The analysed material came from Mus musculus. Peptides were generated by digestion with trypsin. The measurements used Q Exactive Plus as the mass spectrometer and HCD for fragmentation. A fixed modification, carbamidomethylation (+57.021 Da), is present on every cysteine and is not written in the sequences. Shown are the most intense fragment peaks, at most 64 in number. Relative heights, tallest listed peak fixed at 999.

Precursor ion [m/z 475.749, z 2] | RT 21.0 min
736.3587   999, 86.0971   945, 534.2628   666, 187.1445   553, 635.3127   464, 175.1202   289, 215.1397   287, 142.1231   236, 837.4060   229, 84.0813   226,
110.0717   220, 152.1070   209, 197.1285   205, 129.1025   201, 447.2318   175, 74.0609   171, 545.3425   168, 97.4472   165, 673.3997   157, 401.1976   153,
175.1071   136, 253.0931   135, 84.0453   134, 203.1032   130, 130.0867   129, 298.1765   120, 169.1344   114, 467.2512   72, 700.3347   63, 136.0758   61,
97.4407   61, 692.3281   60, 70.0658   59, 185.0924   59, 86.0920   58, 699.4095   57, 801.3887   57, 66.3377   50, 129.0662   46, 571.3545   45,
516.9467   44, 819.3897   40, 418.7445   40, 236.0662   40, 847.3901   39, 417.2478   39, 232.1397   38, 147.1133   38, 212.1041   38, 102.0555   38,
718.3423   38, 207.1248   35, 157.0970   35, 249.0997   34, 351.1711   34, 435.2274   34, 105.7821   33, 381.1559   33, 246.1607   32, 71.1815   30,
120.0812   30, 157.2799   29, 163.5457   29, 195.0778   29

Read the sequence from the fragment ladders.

The neutral mass is 949.483 Da for the 2+ precursor at m/z 475.749.

The y series goes from the C-terminus, and its starting value is water plus a proton (19.018):
y1 175.1202: +156.1024 = R
y ion 447.2318: +272.1116 = an unread stretch
y ion 534.2628: +87.0310 = S
y ion 635.3127: +101.0499 = T
y ion 736.3587: +101.0460 = T
y ion 837.4060: +101.0473 = T
MH+ minus the last y ion: 113.08 = L/I

From these steps alone: LTTTS[gap 272.1116]R. Mass does not tell L from I, so L stands for either.

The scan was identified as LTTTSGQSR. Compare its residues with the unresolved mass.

272.1116: GQS, 272.112 by calculation
The whole peptide comes to 949.483 Da, against 949.483 measured.

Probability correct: 0.99
Fragment assignments: 74.0609 [imm(T)], 84.0453 [imm(Q-NH3)], 86.0971 [imm(L/I)], 175.1071 [int TT-CO], 175.1202 [y1], 185.0924 [int TT-H2O], 187.1445 [a2], 197.1285 [b2-H2O], 203.1032 [int TT], 215.1397 [b2], 298.1765 [b3-H2O], 447.2318 [y4], 534.2628 [y5], 635.3127 [y6], 718.3423 [y7-H2O], 736.3587 [y7], 819.3897 [y8-H2O], 837.4060 [y8]